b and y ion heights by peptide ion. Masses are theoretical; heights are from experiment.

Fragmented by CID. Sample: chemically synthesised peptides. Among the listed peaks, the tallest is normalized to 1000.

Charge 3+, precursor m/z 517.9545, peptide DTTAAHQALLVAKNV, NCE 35
717.889=1000 = b14^2
530.330=773 = y5
431.261=742 = y4
455.225=682 = b9^2
561.301=621 = b11^2
643.414=409 = y6
718.915=394 = y14^2
597.263=364 = b6
668.391=364 = y13^2
909.442=227 = b9
460.204=197 = b5
322.211=182 = y6^2
360.224=182 = y3
660.867=151 = b13^2
265.668=136 = y5^2
1022.527=136 = b10
582.348=106 = y11^2
617.867=91 = y12^2
398.683=76 = b8^2
796.358=76 = b8
232.129=61 = y2
389.167=61 = b4
217.082=45 = b2
299.135=45 = b6^2
378.753=45 = y7^2
511.767=45 = b10^2
756.498=30 = y7
414.271=15 = y8^2
478.300=15 = y9^2
546.830=15 = y10^2

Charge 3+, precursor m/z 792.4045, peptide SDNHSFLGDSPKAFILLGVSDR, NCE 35
961.523=1000 = y18^2
759.436=780 = y7
533.268=730 = y5
646.352=570 = y6
701.906=510 = y13^2
973.401=490 = b9
1019.588=470 = y9
921.973=450 = b17^2
1090.625=430 = y10
872.520=420 = y8
918.007=320 = y17^2
844.473=310 = y16^2
1060.433=310 = b10
865.431=290 = b16^2
678.813=270 = b13^2
658.390=250 = y12^2
752.347=210 = b14^2
801.353=190 = b7
688.269=180 = b6
609.864=170 = y11^2
1101.047=170 = b21^2
1030.052=160 = y19^2
643.294=150 = b12^2
858.374=150 = b8
950.484=150 = b18^2
1043.534=150 = b20^2
1087.074=130 = y20^2
541.200=120 = b5
476.246=110 = y4
454.168=100 = b4
1000.018=90 = b19^2
808.889=80 = b15^2
1218.720=70 = y11
377.178=60 = y3
530.720=60 = b10^2
1157.486=50 = b11
1285.581=50 = b12
487.204=40 = b9^2
510.298=40 = y9^2
545.816=40 = y10^2
579.247=40 = b11^2
1144.587=40 = y21^2
1315.773=40 = y12
436.764=30 = y8^2
1356.618=30 = b13
344.638=20 = b6^2
401.180=20 = b7^2
1402.805=20 = y13
290.146=10 = y2
380.222=10 = y7^2
429.691=10 = b8^2

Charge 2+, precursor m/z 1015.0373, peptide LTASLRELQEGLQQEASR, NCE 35
888.453=1000 = y8
1141.621=640 = b10
1258.639=260 = y11
1387.681=240 = y12
1145.555=200 = y10
884.520=190 = b8
1696.886=170 = b15
771.436=160 = b7
642.393=150 = b6
1311.727=150 = b12
333.188=130 = y3
1439.785=130 = b13
772.395=120 = y13^2
718.348=100 = y6
872.453=100 = y15^2
907.971=100 = y16^2
1198.643=90 = b11
590.289=80 = y5
831.432=80 = y7
573.281=60 = y10^2
828.937=60 = y14^2
462.231=50 = y4
1567.844=50 = b14
1854.956=50 = b17
958.495=40 = y17^2
599.825=30 = b11^2
720.396=30 = b13^2
784.426=30 = b14^2
509.252=20 = y9^2
656.367=20 = b12^2
927.981=20 = b17^2
1767.924=20 = b16
373.208=10 = b4
1017.496=10 = y9

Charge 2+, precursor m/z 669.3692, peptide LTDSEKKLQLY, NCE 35
578.832=1000 = b10^2
562.303=550 = y9^2
504.790=500 = y8^2
612.827=490 = y10^2
1008.572=370 = y8
1043.573=320 = b9
792.498=310 = y6
915.515=210 = b8
330.166=170 = b3
522.290=170 = b9^2
1123.599=170 = y9
295.165=140 = y2
546.241=110 = b5
802.430=110 = b7
215.139=70 = b2
921.540=70 = y7
423.224=50 = y3
417.198=40 = b4
458.261=40 = b8^2
1156.657=40 = b10
396.753=30 = y6^2
536.308=30 = y4
674.336=30 = b6

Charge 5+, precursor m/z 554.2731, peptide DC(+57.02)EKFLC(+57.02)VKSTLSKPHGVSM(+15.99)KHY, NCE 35
644.322=1000 = b16^3
536.256=958 = y9^2
643.819=750 = y11^2
663.329=667 = b17^3
659.001=625 = y17^3
319.140=500 = y2
681.302=500 = y5
696.696=458 = y18^3
745.719=375 = y19^3
494.576=333 = b12^3
523.586=333 = b13^3
533.202=333 = b4
741.360=333 = b12^2
774.374=333 = b20^3
357.840=292 = y9^3
526.731=292 = b8^2
529.936=292 = y14^3
680.271=292 = b5
684.818=292 = b11^2
794.401=292 = y14^2
848.923=292 = b14^2
182.081=250 = y1
487.729=250 = y8^2
598.636=250 = b15^3
700.361=250 = y12^2
419.200=208 = y7^2
572.635=208 = y15^3
696.352=208 = b18^3
1052.454=208 = b8
276.065=167 = b2
405.107=167 = b3
447.235=167 = y3
500.926=167 = y13^3
594.270=167 = y4
605.658=167 = y16^3
634.294=167 = b10^2
725.363=167 = b19^3
784.876=167 = b13^2
793.355=167 = b6
341.155=125 = y5^2
590.778=125 = b9^2
600.303=125 = y10^2
397.181=83 = b6^2
423.199=83 = b10^3
456.881=83 = b11^3
467.243=83 = y12^3
477.196=83 = b7^2
780.371=83 = y6
837.392=83 = y7
953.386=83 = b7
566.285=42 = b14^3
750.885=42 = y13^2

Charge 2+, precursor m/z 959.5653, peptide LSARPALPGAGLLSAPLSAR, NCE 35
1209.695=1000 = y13
1490.869=790 = y16
1375.806=300 = b15
428.262=210 = b4
927.562=210 = y9
709.436=170 = b7
1217.736=120 = b13
543.325=110 = y5
1322.779=110 = y14
596.352=100 = b6
701.394=100 = y7
1744.012=100 = b19
984.584=90 = y10
1304.769=90 = b14
814.478=70 = y8
859.507=70 = y18^2
903.023=70 = y19^2
1104.652=70 = b12
614.362=60 = y6
934.547=60 = b10
552.830=50 = b12^2
605.351=50 = y13^2
991.568=50 = b11
1055.621=50 = y11
1112.642=50 = y12
496.288=40 = b11^2
697.412=40 = y15^2
823.989=40 = y17^2
863.510=40 = b9
1472.858=40 = b16
1585.942=40 = b17
793.475=30 = b17^2
1393.816=30 = y15
446.272=20 = y4
525.314=20 = b5
556.825=20 = y12^2
745.938=20 = y16^2
806.488=20 = b8
836.991=20 = b18^2
872.509=20 = b19^2
1672.974=20 = b18
333.188=10 = y3
609.372=10 = b13^2

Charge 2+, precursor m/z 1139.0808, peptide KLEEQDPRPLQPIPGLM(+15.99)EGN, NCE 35
743.357=1000 = b6
1534.805=740 = y14
1544.843=230 = b13
733.319=170 = y7
716.383=90 = b12^2
1044.543=60 = b18^2
1334.706=60 = b11
943.455=40 = y9
996.511=40 = b8
1206.648=30 = b10
500.271=20 = b4
906.504=20 = b16^2
1073.054=20 = b19^2
1075.033=20 = y19^2
1281.651=20 = y12
980.022=10 = b17^2

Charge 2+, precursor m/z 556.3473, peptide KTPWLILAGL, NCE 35
739.450=1000 = b6
373.245=711 = y4
923.571=667 = b8
486.329=600 = y5
852.534=556 = b7
626.366=511 = b5
882.545=422 = y8
490.800=333 = b9^2
189.123=222 = y2
260.160=222 = y3
980.593=222 = b9
513.282=178 = b4
462.289=133 = b8^2
599.413=133 = y6
230.150=111 = b2
426.771=44 = b7^2
785.492=44 = y7
327.203=22 = b3

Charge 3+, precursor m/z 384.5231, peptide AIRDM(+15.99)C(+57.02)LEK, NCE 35
484.220=1000 = y7^2
503.228=280 = b8^2
540.762=200 = y8^2
147.113=50 = y1
185.128=50 = b2
549.270=50 = y4
341.230=40 = b3
348.656=40 = y5^2
276.155=30 = y2
302.150=30 = b5^2
389.239=30 = y3
438.707=30 = b7^2
456.257=30 = b4
228.632=20 = b4^2
406.170=20 = y6^2

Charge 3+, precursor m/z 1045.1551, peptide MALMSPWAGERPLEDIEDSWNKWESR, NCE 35
1300.612=1000 = y21^2
1344.128=590 = y22^2
1409.648=290 = y23^2
1123.527=180 = y18^2
1436.657=160 = b24^2
1092.522=140 = y8
1466.190=120 = y24^2
1336.592=110 = y10
725.341=100 = y11^2
1159.046=90 = y19^2
1252.085=90 = y20^2
546.765=70 = y8^2
1030.495=70 = y16^2
1207.549=70 = y9
577.273=60 = y4
819.411=60 = y6
952.445=60 = y15^2
1449.676=60 = y11
1684.782=50 = b15
604.278=40 = y9^2
705.368=40 = y5
1230.576=40 = b11
1501.709=40 = y25^2
316.169=30 = b3
782.855=30 = y12^2
1021.471=30 = b18^2
1095.016=30 = y17^2
1215.049=30 = b21^2
534.241=20 = b5
668.799=20 = y10^2
888.411=20 = b8
899.437=20 = b16^2
1279.096=20 = b22^2
1372.136=20 = b23^2
1564.703=20 = y12
1569.755=20 = b14
1926.909=20 = b17
391.194=10 = y3
945.432=10 = b9
1327.629=10 = b12